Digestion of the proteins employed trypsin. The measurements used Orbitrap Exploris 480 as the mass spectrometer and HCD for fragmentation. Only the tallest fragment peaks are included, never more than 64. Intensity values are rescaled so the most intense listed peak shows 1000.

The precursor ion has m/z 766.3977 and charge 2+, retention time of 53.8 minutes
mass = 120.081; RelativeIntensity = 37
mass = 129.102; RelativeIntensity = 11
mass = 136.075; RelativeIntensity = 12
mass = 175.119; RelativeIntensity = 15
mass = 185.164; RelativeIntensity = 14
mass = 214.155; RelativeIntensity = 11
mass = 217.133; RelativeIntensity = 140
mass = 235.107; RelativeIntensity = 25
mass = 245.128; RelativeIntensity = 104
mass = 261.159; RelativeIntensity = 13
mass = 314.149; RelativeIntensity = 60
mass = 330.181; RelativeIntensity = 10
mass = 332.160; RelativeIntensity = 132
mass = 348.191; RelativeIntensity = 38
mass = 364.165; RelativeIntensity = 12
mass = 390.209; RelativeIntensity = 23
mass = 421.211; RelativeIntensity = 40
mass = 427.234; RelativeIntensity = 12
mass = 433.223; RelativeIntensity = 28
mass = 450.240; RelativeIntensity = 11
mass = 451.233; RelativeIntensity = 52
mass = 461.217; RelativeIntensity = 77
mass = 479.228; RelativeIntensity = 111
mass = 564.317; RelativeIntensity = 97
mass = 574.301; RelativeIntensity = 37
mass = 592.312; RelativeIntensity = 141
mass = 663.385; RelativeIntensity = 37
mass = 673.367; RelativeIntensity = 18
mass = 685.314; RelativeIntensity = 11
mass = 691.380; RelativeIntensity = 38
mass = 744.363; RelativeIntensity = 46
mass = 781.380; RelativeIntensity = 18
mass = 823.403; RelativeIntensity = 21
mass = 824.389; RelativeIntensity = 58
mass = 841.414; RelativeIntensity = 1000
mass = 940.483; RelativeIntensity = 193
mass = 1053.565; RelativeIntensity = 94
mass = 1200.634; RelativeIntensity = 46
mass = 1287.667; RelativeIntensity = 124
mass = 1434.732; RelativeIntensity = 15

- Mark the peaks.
  immonium F 120.081
y1 175.119
a2 217.133
FS internal 235.107
b2 245.128
FL internal 261.159
b3-H2O 314.149
SFL-H2O internal 330.181
b3 332.160
SFL internal 348.191
y3 390.209
y7++ 421.211
a4 451.233
b4-H2O 461.217
b4 479.228
a5 564.317
b5-H2O 574.301
b5 592.312
a6 663.385
b6-H2O 673.367
b6 691.380
y6 744.363
y7-H2O 823.403
y7-NH3 824.389
y7 841.414
y8 940.483
y9 1053.565
y10 1200.634
y11 1287.667
y12 1434.732

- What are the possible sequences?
  1. PFSFLVPPQESQR, 0.99

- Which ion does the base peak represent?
  m/z 841.414 represents y7, namely the last 7 residues (PPQESQR), charge 1+.